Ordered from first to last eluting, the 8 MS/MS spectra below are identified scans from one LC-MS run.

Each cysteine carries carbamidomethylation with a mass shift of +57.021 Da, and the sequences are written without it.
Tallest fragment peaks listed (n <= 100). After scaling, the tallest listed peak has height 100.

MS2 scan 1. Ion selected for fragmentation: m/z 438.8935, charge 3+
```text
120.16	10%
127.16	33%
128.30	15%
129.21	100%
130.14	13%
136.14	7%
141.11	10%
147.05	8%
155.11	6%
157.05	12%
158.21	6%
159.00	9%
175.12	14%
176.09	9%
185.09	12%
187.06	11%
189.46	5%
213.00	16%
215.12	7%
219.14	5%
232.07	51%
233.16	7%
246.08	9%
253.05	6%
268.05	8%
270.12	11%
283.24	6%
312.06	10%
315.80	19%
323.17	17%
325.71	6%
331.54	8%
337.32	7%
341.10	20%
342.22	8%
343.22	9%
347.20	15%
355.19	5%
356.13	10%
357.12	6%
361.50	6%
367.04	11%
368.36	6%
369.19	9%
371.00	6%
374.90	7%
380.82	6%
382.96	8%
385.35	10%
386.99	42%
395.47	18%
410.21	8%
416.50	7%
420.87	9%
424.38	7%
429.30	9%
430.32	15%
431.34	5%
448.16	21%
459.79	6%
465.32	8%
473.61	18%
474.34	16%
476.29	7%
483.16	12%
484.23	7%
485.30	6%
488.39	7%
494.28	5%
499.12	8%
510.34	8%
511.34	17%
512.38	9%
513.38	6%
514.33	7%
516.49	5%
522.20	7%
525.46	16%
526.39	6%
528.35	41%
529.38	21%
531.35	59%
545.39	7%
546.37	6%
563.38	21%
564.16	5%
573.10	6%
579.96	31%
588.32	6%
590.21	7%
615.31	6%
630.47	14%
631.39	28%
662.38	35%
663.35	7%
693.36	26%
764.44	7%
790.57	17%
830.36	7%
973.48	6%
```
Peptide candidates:
  GVPDGVKVDTDGR (99%)
Interpreted peaks: 129.21 [a2], 157.05 [b2 or y1-H2O], 175.12 [y1], 232.07 [y2], 347.20 [y3], 369.19 [b4], 386.99 [y11(3+) or y7-H2O(2+)], 430.32 [y4-H2O], 448.16 [y4], 525.46 [b6], 526.39 [b6 13C], 531.35 [y10(2+)], 545.39 [y5-H2O], 563.38 [y5], 579.96 [y11(2+)], 662.38 [y6], 663.35 [y6 13C], 790.57 [y7]

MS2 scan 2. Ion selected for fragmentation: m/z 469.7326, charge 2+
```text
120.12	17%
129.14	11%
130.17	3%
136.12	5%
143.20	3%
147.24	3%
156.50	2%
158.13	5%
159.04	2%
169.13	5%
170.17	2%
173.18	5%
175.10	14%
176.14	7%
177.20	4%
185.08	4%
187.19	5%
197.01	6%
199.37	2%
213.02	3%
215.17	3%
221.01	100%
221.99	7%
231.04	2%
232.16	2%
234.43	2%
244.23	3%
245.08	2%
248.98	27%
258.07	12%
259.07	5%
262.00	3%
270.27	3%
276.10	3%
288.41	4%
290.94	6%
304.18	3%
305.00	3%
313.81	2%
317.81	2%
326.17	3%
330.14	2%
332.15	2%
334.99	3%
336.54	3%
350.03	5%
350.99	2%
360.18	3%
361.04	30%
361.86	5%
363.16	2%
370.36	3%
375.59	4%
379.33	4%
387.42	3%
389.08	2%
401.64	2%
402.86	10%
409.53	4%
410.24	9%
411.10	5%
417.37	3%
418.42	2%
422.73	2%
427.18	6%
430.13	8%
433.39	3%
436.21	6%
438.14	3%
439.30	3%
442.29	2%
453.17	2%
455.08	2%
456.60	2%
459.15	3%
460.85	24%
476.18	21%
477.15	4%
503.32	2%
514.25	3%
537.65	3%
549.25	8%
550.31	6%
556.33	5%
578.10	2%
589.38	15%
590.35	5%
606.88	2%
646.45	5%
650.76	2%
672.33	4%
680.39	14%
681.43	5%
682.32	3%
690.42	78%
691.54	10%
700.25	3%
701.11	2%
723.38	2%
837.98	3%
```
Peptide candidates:
  TFTLDGER (99%)
Interpreted peaks: 120.12 [imm. F], 175.10 [y1], 221.01 [a2], 231.04 [b2-H2O], 248.98 [b2], 304.18 [y2], 332.15 [b3-H2O], 361.04 [y3], 361.86 [y3 13C], 410.24 [y7-H2O(2+)], 460.85 [precursor-H2O(2+)], 476.18 [y4], 477.15 [y4 13C], 589.38 [y5], 590.35 [y5 13C], 672.33 [y6-H2O], 690.42 [y6], 691.54 [y6 13C]

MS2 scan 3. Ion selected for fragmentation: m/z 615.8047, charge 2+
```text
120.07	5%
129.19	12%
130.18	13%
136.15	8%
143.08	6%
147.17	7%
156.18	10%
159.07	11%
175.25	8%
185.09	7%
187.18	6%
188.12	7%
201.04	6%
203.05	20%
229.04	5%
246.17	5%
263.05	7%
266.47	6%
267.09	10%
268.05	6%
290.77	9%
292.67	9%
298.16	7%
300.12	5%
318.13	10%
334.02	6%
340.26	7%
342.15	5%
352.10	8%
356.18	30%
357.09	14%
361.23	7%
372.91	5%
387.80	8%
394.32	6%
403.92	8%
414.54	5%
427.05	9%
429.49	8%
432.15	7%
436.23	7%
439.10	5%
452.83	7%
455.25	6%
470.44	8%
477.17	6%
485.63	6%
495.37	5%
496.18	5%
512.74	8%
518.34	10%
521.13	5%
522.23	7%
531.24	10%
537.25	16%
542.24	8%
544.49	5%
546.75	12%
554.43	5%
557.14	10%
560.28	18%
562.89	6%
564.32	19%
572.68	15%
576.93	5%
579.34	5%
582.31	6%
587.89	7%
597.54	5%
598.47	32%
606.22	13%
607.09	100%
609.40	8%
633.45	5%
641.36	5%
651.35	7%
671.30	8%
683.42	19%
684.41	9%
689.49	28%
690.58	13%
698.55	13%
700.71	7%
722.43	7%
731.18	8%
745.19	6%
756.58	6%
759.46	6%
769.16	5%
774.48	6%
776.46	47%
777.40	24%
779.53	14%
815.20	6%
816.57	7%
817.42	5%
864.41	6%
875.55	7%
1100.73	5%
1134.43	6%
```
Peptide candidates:
  (pyro)-QIMVSEGQEVK (99%)
Interpreted peaks: 129.19 [y1-H2O], 130.18 [y1-NH3], 147.17 [y1], 246.17 [y2], 356.18 [b3], 455.25 [b4], 542.24 [b5], 560.28 [y5], 607.09 [precursor-H2O(2+)], 689.49 [y6], 690.58 [y6 13C], 759.46 [y7-NH3], 776.46 [y7], 777.40 [y7 13C], 875.55 [y8]

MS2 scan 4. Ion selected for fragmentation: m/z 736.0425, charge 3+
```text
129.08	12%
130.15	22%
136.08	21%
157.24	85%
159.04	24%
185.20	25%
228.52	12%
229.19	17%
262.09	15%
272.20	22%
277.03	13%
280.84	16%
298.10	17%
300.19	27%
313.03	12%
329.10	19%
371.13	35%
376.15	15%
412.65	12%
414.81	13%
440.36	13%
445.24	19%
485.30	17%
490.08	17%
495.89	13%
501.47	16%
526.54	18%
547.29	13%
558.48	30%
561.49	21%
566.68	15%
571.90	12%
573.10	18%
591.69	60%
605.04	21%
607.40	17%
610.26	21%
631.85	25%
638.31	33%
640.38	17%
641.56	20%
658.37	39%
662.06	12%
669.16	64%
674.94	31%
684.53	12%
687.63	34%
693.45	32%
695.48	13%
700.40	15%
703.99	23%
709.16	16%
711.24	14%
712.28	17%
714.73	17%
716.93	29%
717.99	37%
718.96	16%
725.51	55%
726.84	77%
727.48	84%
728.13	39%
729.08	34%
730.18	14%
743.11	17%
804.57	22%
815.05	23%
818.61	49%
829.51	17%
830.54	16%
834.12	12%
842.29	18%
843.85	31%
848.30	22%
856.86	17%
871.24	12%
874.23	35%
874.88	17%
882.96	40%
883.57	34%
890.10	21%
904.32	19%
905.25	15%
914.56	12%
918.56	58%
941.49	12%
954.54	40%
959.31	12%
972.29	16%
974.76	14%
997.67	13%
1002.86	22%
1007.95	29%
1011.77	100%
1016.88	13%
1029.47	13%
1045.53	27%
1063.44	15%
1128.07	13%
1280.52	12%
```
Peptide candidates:
  ALDAAEWIGPHDDEKLGLQK (99%)
Interpreted peaks: 157.24 [a2], 159.04 [imm. W], 185.20 [b2], 272.20 [a3], 300.19 [b3], 371.13 [b4], 445.24 [y4], 558.48 [y5], 591.69 [y10(2+)], 640.38 [y11(2+)], 669.16 [y12(2+)], 674.94 [y18(3+)], 687.63 [b19(3+) or b13-H2O(2+)], 725.51 [y13(2+)], 818.61 [y14(2+)], 882.96 [y15(2+)], 918.56 [y16(2+)], 1011.77 [y18(2+)], 1045.53 [y9]

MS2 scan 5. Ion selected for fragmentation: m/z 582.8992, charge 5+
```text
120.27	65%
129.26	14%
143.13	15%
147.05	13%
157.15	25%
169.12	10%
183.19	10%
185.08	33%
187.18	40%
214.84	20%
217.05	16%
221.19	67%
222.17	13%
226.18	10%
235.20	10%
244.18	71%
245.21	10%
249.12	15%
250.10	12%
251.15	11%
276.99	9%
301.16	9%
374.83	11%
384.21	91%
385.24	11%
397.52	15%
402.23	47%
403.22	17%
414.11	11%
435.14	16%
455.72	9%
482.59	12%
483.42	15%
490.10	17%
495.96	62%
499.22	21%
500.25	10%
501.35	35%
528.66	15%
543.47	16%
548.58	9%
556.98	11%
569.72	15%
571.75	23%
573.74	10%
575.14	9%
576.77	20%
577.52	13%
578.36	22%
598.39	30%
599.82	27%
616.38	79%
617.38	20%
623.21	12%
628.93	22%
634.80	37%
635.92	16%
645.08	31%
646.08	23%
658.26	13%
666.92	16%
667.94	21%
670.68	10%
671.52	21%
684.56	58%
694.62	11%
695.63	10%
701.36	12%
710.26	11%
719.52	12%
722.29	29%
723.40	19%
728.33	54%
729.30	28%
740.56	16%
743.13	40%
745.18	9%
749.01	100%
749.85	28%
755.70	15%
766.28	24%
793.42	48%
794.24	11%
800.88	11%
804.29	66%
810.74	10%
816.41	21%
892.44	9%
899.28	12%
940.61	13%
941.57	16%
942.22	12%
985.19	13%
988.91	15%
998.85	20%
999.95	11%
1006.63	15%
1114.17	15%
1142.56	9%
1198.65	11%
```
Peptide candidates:
  ALLHASEAFEEANKHFSELGIDVGTPK (99%)
Interpreted peaks: 120.27 [imm. F], 147.05 [y1], 157.15 [a2], 185.08 [b2], 226.18 [y2-H2O], 244.18 [y2], 384.21 [y4-H2O], 402.23 [y4], 403.22 [y4 13C], 501.35 [y5], 599.82 [b11(2+)], 616.38 [y6], 617.38 [y6 13C], 722.29 [b7], 728.33 [b20(3+)], 793.42 [b8], 794.24 [b8 13C], 804.29 [b22(3+)], 942.22 [b17(2+)], 1006.63 [b18(2+)], 1198.65 [b11]

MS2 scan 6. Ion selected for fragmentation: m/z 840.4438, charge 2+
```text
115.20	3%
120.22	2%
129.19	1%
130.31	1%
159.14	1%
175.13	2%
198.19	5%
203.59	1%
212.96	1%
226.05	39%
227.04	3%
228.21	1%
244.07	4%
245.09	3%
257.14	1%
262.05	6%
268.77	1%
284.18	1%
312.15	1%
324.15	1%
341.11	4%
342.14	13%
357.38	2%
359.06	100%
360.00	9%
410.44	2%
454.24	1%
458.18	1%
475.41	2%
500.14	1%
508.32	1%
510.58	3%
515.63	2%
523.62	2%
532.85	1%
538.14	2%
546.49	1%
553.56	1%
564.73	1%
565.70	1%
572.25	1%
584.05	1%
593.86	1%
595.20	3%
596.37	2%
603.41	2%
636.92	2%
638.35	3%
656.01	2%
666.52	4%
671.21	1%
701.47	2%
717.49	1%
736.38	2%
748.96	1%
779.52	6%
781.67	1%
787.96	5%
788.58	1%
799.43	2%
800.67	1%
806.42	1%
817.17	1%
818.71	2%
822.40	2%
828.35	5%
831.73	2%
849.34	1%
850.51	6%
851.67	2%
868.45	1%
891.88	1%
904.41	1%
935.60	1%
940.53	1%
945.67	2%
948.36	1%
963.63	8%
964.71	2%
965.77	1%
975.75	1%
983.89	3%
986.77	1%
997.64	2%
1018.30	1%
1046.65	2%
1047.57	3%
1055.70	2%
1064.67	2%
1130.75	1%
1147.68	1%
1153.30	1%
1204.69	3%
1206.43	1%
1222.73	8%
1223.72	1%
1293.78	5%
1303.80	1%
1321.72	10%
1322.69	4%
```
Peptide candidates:
  MGGVLHALALTTGVPQD (99%)
Interpreted peaks: 244.07 [y2-H2O], 262.05 [y2], 341.11 [y3-H2O], 342.14 [y3-NH3], 359.06 [y3], 360.00 [y3 13C], 595.20 [b6], 638.35 [a7], 666.52 [b7], 779.52 [b8], 850.51 [b9], 851.67 [b9 13C], 963.63 [b10], 964.71 [b10 13C], 1293.78 [a14], 1321.72 [b14], 1322.69 [b14 13C]

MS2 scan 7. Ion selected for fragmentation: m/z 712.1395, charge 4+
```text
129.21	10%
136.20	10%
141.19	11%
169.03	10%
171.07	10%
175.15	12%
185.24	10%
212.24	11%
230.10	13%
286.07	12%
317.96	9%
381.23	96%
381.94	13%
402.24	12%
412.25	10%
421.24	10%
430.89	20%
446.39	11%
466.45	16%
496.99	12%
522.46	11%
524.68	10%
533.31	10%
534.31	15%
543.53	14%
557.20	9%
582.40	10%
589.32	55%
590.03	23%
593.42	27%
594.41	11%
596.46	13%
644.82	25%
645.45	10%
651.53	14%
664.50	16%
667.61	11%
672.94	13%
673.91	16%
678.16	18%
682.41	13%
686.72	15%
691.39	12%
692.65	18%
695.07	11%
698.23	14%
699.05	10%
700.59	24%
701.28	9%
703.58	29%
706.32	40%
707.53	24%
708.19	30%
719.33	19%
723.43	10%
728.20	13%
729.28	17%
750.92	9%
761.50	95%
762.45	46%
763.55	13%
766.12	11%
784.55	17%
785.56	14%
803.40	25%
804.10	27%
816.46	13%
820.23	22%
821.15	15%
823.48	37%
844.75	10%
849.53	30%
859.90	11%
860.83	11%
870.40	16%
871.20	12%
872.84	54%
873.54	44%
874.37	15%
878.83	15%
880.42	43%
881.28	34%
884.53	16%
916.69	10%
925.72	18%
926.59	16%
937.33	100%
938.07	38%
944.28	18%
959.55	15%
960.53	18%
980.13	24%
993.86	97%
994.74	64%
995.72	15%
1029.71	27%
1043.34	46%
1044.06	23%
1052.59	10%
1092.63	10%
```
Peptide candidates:
  TQAFRDQLAAGTRLDDLLVPAFATVR (99%)
Interpreted peaks: 175.15 [y1], 230.10 [b2], 381.23 [y7(2+)], 446.39 [y4], 593.42 [y5], 594.41 [y5 13C], 664.50 [y6], 719.33 [b6], 761.50 [y7], 762.45 [y7 13C], 849.53 [y23(3+)], 872.84 [y16(2+) or y24(3+)], 880.42 [b16(2+)], 937.33 [b17(2+)], 960.53 [b8], 993.86 [b18(2+)], 1043.34 [b19(2+)]

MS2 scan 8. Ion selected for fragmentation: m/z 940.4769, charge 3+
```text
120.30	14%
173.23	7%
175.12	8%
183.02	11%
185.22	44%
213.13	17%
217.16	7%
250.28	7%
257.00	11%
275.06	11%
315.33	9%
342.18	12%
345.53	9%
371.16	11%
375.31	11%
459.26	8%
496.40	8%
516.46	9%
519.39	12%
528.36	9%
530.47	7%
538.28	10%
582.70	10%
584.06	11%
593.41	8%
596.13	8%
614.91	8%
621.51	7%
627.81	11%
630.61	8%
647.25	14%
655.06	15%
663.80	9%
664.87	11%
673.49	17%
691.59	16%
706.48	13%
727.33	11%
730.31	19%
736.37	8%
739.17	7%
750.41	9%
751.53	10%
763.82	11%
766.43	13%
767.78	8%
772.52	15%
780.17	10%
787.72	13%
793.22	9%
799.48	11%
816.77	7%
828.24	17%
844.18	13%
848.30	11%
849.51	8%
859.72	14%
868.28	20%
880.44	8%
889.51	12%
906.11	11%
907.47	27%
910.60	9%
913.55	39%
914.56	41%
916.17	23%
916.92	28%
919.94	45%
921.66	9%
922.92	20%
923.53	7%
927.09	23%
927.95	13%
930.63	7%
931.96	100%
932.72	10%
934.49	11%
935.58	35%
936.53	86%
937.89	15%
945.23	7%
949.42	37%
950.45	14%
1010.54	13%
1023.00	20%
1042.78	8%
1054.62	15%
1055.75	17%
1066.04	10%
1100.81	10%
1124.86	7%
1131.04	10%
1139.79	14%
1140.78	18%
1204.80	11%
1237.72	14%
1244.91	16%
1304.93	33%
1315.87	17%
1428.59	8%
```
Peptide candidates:
  VLEAEFSFPYLAHAAMEPLNATIER (99%)
Interpreted peaks: 120.30 [imm. F], 175.12 [y1], 185.22 [a2], 213.13 [b2], 342.18 [b3], 727.33 [y13(2+)], 816.77 [y7], 880.44 [b16-H2O(2+)], 889.51 [b16(2+)], 913.55 [y8], 923.53 [b8], 945.23 [b17-H2O(2+)], 949.42 [y17(2+)], 1023.00 [y18(2+)], 1042.78 [y9], 1066.04 [y19(2+)], 1139.79 [y20(2+)], 1244.91 [y11], 1315.87 [y12]

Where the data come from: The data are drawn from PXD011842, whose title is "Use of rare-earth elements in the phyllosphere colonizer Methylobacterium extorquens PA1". Sample origin: Methylorubrum extorquens PA1. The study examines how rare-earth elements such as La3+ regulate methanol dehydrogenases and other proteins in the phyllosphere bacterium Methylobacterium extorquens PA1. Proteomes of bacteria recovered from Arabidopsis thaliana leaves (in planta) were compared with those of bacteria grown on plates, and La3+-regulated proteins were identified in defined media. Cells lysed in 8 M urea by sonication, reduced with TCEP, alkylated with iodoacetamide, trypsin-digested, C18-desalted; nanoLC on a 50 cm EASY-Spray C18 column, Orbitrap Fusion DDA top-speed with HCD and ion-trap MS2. Experimental condition: strain: PA1; material: bacterial cells; setting: in planta (Arabidopsis thaliana phyllosphere). Digestion was done with trypsin. Spectra were acquired by HCD fragmentation; the instrument was Orbitrap Fusion. Fragment tolerance: 0.5 m/z.